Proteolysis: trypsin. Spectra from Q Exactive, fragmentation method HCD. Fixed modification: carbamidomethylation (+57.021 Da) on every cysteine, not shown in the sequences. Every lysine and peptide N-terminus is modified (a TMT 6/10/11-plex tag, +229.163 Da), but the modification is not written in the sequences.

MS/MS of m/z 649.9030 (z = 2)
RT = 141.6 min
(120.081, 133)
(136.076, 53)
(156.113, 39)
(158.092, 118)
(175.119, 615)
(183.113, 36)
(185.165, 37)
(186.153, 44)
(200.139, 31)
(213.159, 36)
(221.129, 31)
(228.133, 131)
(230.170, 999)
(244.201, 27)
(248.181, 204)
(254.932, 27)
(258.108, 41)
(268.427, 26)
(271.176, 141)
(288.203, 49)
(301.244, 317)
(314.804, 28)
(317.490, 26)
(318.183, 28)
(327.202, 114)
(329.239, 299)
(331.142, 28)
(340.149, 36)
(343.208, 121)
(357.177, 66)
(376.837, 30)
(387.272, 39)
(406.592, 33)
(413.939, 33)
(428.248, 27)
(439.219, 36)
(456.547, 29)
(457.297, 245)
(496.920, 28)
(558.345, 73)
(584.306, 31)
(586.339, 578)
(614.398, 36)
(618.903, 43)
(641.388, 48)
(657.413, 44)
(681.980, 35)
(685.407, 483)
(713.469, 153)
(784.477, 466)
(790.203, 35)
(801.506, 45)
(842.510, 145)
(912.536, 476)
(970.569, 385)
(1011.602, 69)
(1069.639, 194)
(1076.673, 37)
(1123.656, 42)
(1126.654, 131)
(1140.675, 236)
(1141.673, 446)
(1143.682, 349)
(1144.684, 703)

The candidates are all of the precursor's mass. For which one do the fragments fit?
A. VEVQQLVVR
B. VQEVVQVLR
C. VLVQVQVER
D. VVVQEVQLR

VQEVVQVLR, labeled B.

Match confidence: 99%
Annotation: 175.119 (y1) | 288.203 (y2) | 387.272 (y3) | 614.398 (y5) | 713.469 (y6) | 842.510 (y7) | 970.569 (y8) | 329.239 (b1) | 457.297 (b2) | 586.339 (b3) | 685.407 (b4) | 784.477 (b5) | 912.536 (b6) | 1011.602 (b7) | 158.092 (y1-NH3) | 271.176 (y2-NH3) | 301.244 (a1) | 558.345 (a3) | 657.413 (a4) | 641.388 (parent-NH3^2) | 185.165 (VL-CO internal) | 200.139 (VQ-CO internal) | 213.159 (VL internal) | 228.133 (VQ internal) | 258.108 (QE internal) | 327.202 (VVQ internal) | 357.177 (QEV internal) | 230.170 (whole tag)